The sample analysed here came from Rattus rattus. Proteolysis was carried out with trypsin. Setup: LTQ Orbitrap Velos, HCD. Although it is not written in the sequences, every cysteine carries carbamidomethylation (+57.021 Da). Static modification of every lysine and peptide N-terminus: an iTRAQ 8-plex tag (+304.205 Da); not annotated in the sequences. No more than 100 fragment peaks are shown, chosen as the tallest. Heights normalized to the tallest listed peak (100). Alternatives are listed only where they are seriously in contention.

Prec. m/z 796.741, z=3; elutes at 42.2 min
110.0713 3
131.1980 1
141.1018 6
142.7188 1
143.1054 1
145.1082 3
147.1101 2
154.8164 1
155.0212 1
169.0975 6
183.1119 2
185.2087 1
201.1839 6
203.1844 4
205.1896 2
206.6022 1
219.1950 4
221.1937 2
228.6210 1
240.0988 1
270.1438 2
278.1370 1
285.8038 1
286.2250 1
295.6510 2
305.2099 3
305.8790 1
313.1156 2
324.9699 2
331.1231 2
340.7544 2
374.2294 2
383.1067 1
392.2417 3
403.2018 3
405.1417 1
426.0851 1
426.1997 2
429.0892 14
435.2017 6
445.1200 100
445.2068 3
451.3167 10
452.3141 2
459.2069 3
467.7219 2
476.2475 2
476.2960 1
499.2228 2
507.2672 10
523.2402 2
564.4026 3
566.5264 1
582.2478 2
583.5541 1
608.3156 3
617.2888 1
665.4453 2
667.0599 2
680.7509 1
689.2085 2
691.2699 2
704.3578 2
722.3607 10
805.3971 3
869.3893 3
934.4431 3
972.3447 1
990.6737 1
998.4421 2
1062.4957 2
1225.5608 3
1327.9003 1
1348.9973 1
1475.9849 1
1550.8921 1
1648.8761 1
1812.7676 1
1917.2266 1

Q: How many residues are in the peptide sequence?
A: 16 residues long.

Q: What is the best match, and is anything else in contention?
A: SDTNM(ox)EQVPATNDTIK
Estimated confidence: very high, 99%

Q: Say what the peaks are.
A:
cleaved tag	305.21
b1	392.24
y1	451.32
y1 iso1	452.31
b2	507.27
y2	564.40
b3	608.32
y3	665.45
b4-H2O	704.36
b4	722.36
b5-CH4SO	805.40
b5	869.39
b6-CH4SO	934.44
b6	998.44
b7-CH4SO	1062.50
b8	1225.56

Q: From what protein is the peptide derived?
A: Mitogen-activated protein kinase kinase kinase 7 (Map3k7, P0C8E4, Rattus norvegicus), residues 331 to 346 (shared; other genes: 1).

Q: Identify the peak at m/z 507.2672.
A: mz=507.2672; ion=b2; description=the first 2 residues (SD), charge 1+